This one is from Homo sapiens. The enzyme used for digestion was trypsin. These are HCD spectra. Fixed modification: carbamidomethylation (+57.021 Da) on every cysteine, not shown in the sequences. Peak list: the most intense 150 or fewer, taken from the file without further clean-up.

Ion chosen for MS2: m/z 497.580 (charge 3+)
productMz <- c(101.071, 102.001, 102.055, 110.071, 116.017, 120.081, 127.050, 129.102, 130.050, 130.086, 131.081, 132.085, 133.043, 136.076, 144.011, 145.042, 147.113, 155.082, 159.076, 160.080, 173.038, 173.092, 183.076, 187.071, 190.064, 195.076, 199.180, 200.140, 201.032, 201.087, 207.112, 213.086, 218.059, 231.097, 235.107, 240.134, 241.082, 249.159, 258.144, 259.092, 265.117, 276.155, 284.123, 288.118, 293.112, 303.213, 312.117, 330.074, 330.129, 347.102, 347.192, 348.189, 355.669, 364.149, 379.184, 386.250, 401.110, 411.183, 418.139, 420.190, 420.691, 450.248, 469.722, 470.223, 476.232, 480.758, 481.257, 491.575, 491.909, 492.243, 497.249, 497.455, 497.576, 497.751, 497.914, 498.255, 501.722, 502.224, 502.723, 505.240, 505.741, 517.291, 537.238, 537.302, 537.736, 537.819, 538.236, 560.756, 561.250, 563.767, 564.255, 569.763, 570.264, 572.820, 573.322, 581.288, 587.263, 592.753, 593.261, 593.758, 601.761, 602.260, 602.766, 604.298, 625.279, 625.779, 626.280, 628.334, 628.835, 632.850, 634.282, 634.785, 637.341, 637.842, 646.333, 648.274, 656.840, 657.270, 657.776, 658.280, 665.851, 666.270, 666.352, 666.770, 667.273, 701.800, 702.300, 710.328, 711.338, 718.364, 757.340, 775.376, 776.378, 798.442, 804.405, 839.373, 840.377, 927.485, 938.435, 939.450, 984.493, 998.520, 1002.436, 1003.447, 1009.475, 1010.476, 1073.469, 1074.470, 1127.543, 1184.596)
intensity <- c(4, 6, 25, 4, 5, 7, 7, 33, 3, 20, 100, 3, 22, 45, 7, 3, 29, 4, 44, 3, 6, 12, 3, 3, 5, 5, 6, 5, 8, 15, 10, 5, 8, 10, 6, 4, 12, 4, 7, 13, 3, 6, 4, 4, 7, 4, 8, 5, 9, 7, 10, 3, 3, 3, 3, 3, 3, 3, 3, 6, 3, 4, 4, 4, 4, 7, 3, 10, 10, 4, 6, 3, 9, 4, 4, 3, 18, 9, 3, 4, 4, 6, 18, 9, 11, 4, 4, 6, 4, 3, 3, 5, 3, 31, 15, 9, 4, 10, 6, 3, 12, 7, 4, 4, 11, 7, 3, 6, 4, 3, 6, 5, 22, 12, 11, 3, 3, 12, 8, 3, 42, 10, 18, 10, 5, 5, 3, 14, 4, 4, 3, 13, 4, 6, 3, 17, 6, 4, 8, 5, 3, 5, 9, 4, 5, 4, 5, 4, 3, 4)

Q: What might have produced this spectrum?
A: {"CGEAIRSLQEAEK": "99%"}

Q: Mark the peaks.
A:
ion	m/z
y1	147.113
y2	276.155
y3	347.192
y4	476.232
y5	604.298
y7	804.405
y8++	480.758
y9++	537.302
y10++	572.820
y11++	637.341
y12++	665.851
b2	218.059
b3	347.102
b4	418.139
y1-H2O	129.102
y1-NH3	130.086
y2-H2O	258.144
y5-NH3	587.263
y11-H2O++	628.334
y12-H2O++	656.840
b10-H2O++	563.767
b10-NH3++	564.255
a1	133.043
a2	190.064
p-H2O+++	491.575
p-NH3+++	491.909
p+++	497.576
internal EAE-H2O	312.117
internal EAE	330.129
imm. Q	101.071
imm. E	102.055
y8++ isotope	481.257
p-NH3+++ isotope	492.243
p+++ isotope	497.914
y10++ isotope	573.322
y11-H2O++ isotope	628.835
y11++ isotope	637.842
y12++ isotope	666.352
Probably co-isolated: SAEEAYEEMM(ox)RK, 3+, precursor 497.21. Ions: b2 159.076, b3 288.118, y2 303.213, y3 450.248, y4 581.288, y5 710.328, y6 839.373, y7 1002.436, y8 1073.469